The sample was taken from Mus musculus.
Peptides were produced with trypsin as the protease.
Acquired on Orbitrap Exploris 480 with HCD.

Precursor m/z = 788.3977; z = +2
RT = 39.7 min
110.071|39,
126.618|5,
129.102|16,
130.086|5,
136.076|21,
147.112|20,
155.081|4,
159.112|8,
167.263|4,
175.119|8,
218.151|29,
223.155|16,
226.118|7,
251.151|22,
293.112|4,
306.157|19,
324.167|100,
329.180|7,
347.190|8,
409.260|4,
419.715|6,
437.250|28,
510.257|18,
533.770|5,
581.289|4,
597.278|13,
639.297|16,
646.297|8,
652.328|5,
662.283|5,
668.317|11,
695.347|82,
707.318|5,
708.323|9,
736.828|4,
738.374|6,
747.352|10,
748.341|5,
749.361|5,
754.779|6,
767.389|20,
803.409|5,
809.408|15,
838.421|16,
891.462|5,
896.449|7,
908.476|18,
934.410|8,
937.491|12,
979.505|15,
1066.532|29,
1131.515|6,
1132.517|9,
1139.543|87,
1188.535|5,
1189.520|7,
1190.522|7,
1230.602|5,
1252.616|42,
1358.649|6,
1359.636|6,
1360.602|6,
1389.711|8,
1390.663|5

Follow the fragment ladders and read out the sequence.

The neutral mass calculated from the precursor m/z 788.3977 and charge 2+ is 1574.781 Da.

We read the y series from the C-terminus, starting from water plus a proton (19.018):
y1 147.112: +128.094 = K
y2 218.151: +71.039 = A
y3 347.190: +129.039 = E
y4 510.257: +163.067 = Y
y5 639.297: +129.040 = E
y6 738.374: +99.077 = V
y7 809.408: +71.034 = A
y8 908.476: +99.068 = V
y9 979.505: +71.029 = A
y10 1139.543: +160.038 = C(+57.02)
y11 1252.616: +113.073 = L/I
MH+ minus the last y ion: 323.17 = an unresolved gap

b ladder, read from the N-terminal end, beginning with a proton (1.007):
b 324.167: +323.160 = an unresolved gap
b 437.250: +113.083 = L/I
b 597.278: +160.028 = C(+57.02)
b 668.317: +71.039 = A
b 767.389: +99.072 = V
b 838.421: +71.032 = A
b 937.491: +99.070 = V
b 1066.532: +129.041 = E
b 1358.649: +292.117 = a gap that could be E + Y
Last b -> MH+ - H2O (whole peptide): 199.13 = a gap that could be A + K

Partial sequence: [gap 323.160]LC(cam)AVAVEYEAK. L stands for leucine or isoleucine, which have the same mass.

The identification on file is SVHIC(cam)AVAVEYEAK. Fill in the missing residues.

323.160 = SVH (calculated 323.159)
The whole peptide comes to 1574.776 Da, against 1574.781 measured.

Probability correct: 99%
Identified fragments: 147.11 [y1], 218.15 [y2], 347.19 [y3], 510.26 [y4], 639.30 [y5], 738.37 [y6], 809.41 [y7], 908.48 [y8], 979.51 [y9], 1139.54 [y10], 1252.62 [y11], 695.35 [y12++], 324.17 [b3], 437.25 [b4], 597.28 [b5], 668.32 [b6], 767.39 [b7], 838.42 [b8], 419.72 [b8++], 937.49 [b9], 1066.53 [b10], 533.77 [b10++], 1358.65 [b12], 129.10 [y1-H2O], 130.09 [y1-NH3], 329.18 [y3-H2O], 891.46 [y8-NH3], 306.16 [b3-H2O], 159.11 [a2], 223.16 [internal-HI-CO], 251.15 [internal-HI], 293.11 [internal-EY], 110.07 [imm H], 136.08 [imm Y]